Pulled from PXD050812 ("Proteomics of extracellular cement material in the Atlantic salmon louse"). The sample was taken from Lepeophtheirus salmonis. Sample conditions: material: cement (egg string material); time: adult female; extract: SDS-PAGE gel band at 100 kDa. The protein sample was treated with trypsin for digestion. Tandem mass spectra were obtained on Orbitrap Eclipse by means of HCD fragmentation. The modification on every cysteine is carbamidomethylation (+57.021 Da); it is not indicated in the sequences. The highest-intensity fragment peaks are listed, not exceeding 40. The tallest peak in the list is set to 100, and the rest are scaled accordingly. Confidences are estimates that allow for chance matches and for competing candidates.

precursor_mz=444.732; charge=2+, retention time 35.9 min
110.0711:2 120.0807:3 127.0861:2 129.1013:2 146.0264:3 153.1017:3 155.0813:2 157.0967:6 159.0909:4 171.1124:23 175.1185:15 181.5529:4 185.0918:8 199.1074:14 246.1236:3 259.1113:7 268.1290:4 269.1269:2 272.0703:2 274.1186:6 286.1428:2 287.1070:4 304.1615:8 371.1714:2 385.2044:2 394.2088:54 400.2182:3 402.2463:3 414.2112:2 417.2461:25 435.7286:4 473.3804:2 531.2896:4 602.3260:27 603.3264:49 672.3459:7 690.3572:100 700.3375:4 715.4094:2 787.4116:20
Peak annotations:
y1	175.12
y2	304.16
y3	417.25
y4	603.33
y5	690.36
y6	787.41
y6^2	394.21
b2	199.11
b3	286.14
y3-NH3	400.22
y5-H2O	672.35
y6-H2O^2	385.20
b3-H2O	268.13
a2	171.11
precursor-H2O^2	435.73
int. PS-CO	157.10
int. PS	185.09
int. SW-CO	246.12
int. SW	274.12
int. PSW	371.17
immonium W	159.09
Best match: TPSWLER (99%)
Formula: C40H61N11O12; Calculated monoisotopic mass: 887.4501 Da; Share of listed intensity explained: 82%; Bond coverage: 6 of 6; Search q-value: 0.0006; Species: Lepeophtheirus salmonis; Neutral mass: 887.449 Da